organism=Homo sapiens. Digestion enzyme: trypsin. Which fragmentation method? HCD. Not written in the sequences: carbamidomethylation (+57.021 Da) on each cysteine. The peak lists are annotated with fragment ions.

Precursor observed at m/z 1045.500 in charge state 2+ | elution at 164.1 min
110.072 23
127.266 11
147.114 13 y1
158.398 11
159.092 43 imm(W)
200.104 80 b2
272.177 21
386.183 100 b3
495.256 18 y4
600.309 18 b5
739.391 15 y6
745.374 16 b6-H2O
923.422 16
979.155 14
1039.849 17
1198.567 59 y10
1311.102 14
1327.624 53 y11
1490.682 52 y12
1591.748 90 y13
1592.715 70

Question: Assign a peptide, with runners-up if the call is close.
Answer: AQWITYETTQEMLNYAK, near certain

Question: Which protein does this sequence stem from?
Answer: Kinetochore-associated protein 1 (KNTC1, P50748), residues 478 to 494.

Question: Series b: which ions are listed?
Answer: b2, b3 and b5.

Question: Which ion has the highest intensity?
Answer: Peak at m/z 386.183, assigned b3: the first 3 residues (AQW), charge 1+.

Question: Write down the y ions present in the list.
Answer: y1, y4, y6, y10, y11, y12 and y13.